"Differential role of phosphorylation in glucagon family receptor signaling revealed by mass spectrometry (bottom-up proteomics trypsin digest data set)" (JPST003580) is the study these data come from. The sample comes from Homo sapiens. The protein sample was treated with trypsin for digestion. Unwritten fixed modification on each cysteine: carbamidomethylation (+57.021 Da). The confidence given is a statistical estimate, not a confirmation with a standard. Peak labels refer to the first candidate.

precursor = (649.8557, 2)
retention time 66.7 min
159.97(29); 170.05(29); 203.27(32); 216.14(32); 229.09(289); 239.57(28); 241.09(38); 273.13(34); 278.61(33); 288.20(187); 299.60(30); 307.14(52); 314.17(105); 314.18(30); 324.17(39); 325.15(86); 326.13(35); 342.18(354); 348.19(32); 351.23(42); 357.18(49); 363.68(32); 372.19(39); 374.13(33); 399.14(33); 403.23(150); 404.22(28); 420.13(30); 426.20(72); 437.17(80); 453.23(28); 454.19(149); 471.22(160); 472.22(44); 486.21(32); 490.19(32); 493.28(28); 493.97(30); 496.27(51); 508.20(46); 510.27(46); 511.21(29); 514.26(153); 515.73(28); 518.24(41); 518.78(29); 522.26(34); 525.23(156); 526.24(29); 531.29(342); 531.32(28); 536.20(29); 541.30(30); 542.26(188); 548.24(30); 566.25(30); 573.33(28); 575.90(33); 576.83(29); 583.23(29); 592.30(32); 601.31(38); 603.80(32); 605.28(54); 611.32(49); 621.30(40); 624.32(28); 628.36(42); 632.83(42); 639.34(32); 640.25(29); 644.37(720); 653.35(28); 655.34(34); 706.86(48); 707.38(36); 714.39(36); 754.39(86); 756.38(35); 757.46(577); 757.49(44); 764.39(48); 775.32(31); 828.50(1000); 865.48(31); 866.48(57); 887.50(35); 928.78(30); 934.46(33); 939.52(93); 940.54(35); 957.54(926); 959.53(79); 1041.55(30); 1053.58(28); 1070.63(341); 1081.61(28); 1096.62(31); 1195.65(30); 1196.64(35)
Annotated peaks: 229.09 [b2], 288.20 [y2], 314.17 [internal LEA], 314.18 [a3], 324.17 [b3-H2O], 325.15 [b3-NH3], 342.18 [b3], 357.18 [internal NLE], 403.23 [y3], 454.19 [b4-NH3], 471.22 [b4], 514.26 [y4-NH3], 525.23 [b5-NH3], 531.29 [y4], 542.26 [b5], 644.37 [y5], 655.34 [b6], 757.46 [y6], 828.50 [y7], 939.52 [y8-H2O], 957.54 [y8], 1053.58 [y9-NH3], 1070.63 [y9]
ID: NNLEALLQDLR (prob. 99%)
Mods: none
Error: -1.7 ppm
Share of listed intensity explained: 68%
Cleavages seen: 8 of 10
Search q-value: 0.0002
Species: Homo sapiens
Stretches of unproven order: L10-R11